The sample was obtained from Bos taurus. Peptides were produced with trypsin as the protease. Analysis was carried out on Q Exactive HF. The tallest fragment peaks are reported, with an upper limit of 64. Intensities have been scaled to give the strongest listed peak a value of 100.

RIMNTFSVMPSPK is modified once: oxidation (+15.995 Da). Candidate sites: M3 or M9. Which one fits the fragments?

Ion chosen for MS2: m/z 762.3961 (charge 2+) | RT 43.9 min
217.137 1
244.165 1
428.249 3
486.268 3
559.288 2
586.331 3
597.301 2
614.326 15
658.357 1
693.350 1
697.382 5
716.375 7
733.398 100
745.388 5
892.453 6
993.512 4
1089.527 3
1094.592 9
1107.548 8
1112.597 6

The site turns out to be M3: RIM[Oxidation]NTFSVMPSPK. Fits M3, not M9: y(8) at 892.453, y(9) at 993.512 and y(10) at 1107.548.

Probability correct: 0.90
Fragment matches:
244.165 → y(2)
428.249 → y(4)
559.288 → y(5)
597.301 → b(10)^2+
658.357 → y(6)
745.388 → y(7)
892.453 → y(8)
993.512 → y(9)
1089.527 → y(10)-H2O
1107.548 → y(10)